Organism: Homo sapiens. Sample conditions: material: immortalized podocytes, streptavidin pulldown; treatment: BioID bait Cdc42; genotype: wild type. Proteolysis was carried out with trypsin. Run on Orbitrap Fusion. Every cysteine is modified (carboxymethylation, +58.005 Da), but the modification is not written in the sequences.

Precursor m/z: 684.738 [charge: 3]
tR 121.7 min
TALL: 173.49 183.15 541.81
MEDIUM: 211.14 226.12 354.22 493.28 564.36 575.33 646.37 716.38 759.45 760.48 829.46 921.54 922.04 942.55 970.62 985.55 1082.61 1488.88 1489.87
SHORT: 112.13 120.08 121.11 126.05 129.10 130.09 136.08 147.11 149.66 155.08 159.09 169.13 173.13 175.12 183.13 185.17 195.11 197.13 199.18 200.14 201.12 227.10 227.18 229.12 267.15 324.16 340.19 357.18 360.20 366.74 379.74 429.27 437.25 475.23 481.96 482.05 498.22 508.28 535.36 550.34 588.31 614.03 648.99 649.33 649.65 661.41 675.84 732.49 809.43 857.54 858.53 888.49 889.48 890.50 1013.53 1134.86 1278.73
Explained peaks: 175.12 (y1+), 575.33 (y5+), 646.37 (y6+), 759.45 (y7+), 888.49 (y8+), 985.55 (y9+), 493.28 (y9++), 1082.61 (y10+), 541.81 (y10++), 1278.73 (y12+), 1488.88 (y14+), 921.54 (y18++), 211.14 (b2+), 564.36 (b6+), 661.41 (b7+), 970.62 (b10+), 183.15 (a2+), 155.08 (int. PG), 169.13 (int. PV-CO), 195.11 (int. PP), 197.13 (int. PV), 200.14 (int. AK), 226.12 (int. PGA), 227.10 (int. PE), 324.16 (int. PPE), 354.22 (int. PGAK), 508.28 (int. PPELA), 120.08 (immonium F), 922.04 (y18++ iso1), 1489.87 (y14+ iso1)
Proposed sequence: PIPGAKPLPVPPELAPFVGR
Confidence: 0.99
Mods: none
Monoisotopic mass: 2051.1932 Da
Intensity explained: 60%
Bond coverage: 11 of 19
Neutral mass: 2051.192 Da
Order not fixed by the main ion series: P1-I2, P3-K6, P9-V10, P16-G19